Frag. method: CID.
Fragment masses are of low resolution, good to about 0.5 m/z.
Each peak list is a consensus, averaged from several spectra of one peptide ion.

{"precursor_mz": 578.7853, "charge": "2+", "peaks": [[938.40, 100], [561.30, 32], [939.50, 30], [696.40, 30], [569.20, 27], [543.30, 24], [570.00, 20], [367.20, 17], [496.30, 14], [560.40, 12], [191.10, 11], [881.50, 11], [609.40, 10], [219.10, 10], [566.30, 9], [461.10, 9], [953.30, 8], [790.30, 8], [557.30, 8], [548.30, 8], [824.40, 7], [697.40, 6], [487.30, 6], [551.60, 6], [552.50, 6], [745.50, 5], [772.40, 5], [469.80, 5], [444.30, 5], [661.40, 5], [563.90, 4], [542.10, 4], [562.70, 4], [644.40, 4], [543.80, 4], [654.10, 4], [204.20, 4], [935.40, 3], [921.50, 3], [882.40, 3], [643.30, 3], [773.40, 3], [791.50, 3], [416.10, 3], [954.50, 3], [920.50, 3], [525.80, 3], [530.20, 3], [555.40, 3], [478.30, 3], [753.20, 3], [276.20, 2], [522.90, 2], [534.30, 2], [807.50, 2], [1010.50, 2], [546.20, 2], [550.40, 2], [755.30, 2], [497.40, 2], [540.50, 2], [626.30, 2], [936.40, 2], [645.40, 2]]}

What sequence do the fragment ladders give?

The precursor sits at m/z 578.7853 with charge 2+, so the neutral mass is 1155.556 Da.

With water plus a proton (19.018) as the starting point, the y ladder from the C-terminus reads:
y2 204.20: +185.18 = perhaps A + N, or G + K/Q (order unknown)
y3 367.20: +163.00 = Y
y4 496.30: +129.10 = E
y5 609.40: +113.10 = L/I
y6 696.40: +87.00 = S
y7 824.40: +128.00 = K/Q
y8 881.50: +57.10 = G
y9 938.40: +56.90 = G
Interval from the last y ion to the full peptide (MH+): 218.16 = perhaps A + F, or A + M(+15.99), or C + D, or M + S (order unknown)

The b-ion series, read from the N-terminus, with a start of 1.007 (one proton):
b2 219.10: +218.09 = perhaps A + F, or A + M(+15.99), or C + D, or M + S (order unknown)
b3 276.20: +57.10 = G
b5 461.10: +184.90 = perhaps A + N, or G + K/Q (order unknown)
b6 548.30: +87.20 = S
b7 661.40: +113.10 = L/I
b8 790.30: +128.90 = E
b9 953.30: +163.00 = Y
b10 1010.50: +57.20 = G
(MH+ - H2O) less the final b ion: 128.05 = K/Q

Reading, N- to C-terminus: [218.09 Da]GG(K/Q)SLEYG(K/Q) (unresolved stretches are given as masses). I and L are not distinguished.

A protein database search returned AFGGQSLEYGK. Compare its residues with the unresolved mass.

- AF: calculated 218.106, observed 218.09
Peptide mass: 1155.556 Da (calculated).

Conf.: 99%
Ions assigned: 204.20 (y2 +GK), 367.20 (y3 +Y), 496.30 (y4 +E), 609.40 (y5 +L), 696.40 (y6 +S), 824.40 (y7 +Q), 881.50 (y8 +G), 938.40 (y9 +G), 543.30 (y10^2+ +F), 219.10 (b2 +AF), 276.20 (b3 +G), 461.10 (b5 +GQ), 548.30 (b6 +S), 661.40 (b7 +L), 790.30 (b8 +E), 953.30 (b9 +Y), 1010.50 (b10 +G), 478.30 (y4-H2O), 920.50 (y9-H2O), 921.50 (y9-NH3), 444.30 (b5-NH3), 530.20 (b6-H2O), 643.30 (b7-H2O), 644.40 (b7-NH3), 772.40 (b8-H2O), 935.40 (b9-H2O), 191.10 (a2), 497.40 (y4 13C), 645.40 (b7-NH3 13C), 697.40 (y6 13C), 882.40 (y8 13C), 939.50 (y9 13C)